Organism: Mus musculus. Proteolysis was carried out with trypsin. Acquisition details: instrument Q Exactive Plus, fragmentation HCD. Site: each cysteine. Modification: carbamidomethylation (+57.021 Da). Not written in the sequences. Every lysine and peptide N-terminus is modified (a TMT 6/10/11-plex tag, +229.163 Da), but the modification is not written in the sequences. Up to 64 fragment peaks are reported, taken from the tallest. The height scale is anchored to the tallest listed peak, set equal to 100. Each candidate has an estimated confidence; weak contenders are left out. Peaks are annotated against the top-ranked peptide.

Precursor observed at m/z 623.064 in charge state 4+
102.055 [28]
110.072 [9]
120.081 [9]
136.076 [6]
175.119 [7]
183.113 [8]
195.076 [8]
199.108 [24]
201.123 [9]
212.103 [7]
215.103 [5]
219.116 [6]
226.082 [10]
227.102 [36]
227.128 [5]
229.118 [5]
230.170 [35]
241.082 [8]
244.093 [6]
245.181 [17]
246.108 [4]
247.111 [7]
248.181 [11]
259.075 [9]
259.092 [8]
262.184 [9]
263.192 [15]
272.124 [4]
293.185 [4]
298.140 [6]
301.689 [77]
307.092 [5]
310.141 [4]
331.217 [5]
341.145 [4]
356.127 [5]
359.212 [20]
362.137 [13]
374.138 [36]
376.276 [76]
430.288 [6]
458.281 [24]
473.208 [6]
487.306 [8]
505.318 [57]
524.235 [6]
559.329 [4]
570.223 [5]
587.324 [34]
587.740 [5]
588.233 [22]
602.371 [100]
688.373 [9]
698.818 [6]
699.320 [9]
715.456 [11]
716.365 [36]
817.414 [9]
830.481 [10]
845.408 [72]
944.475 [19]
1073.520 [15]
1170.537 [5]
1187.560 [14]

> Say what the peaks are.
376.276 [y1]; 505.318 [y2]; 602.371 [y3]; 301.689 [y3 2+]; 715.456 [y4]; 830.481 [y5]; 359.212 [b1]; 458.281 [b2]; 587.324 [b3]; 716.365 [b4]; 845.408 [b5]; 944.475 [b6]; 1073.520 [b7]; 1187.560 [b8]; 487.306 [y2-H2O]; 1170.537 [b8-NH3]; 331.217 [a1]; 430.288 [a2]; 559.329 [a3]; 688.373 [a4]; 817.414 [a5]; 199.108 [internal PE-CO]; 201.123 [internal VE-CO]; 212.103 [internal NP]; 215.103 [internal VD]; 219.116 [internal M(+15.99)V-CO]; 226.082 [internal EN-H2O]; 227.102 [internal PE]; 229.118 [internal VE]; 241.082 [internal EE-H2O]; 244.093 [internal EN]; 247.111 [internal M(+15.99)V]; 259.092 [internal EE]; 341.145 [internal ENP]; 356.127 [internal PEM(+15.99)-H2O]; 362.137 [internal M(+15.99)VD]; 374.138 [internal PEM(+15.99)]; 473.208 [internal PEM(+15.99)V]; 588.233 [internal PEM(+15.99)VD]; 102.055 [imm(E)]; 230.170 [cleaved tag]

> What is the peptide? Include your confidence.
1. EVEEEVENPEM(+15.99)VDLPEK (99%)

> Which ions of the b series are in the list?
b1, b2, b3, b4, b5, b6, b7 and b8.

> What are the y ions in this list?
y1, y2, y3, y4 and y5.